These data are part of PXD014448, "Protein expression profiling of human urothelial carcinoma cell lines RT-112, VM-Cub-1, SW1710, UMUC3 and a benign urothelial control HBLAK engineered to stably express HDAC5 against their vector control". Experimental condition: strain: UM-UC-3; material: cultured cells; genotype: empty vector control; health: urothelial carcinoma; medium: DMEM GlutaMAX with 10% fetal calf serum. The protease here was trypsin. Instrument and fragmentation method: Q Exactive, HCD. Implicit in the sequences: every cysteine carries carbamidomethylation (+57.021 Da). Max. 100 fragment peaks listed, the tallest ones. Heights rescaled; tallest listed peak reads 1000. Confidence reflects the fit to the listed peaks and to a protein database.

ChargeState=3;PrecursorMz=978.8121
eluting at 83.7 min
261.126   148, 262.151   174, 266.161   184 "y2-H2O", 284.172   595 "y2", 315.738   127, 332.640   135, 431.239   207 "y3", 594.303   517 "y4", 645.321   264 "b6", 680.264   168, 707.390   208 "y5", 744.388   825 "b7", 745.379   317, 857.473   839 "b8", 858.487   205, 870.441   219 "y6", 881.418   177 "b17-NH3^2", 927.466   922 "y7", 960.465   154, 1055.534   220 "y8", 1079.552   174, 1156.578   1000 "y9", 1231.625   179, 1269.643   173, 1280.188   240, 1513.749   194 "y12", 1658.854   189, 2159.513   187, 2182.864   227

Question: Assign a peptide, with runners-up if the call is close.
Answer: KNTDSVVIFSGEGSDELTQGYIYFHK (secure)

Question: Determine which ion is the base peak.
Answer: The ion y9 gives the peak at m/z 1156.578; it corresponds to the last 9 residues (TQGYIYFHK), charge 1+.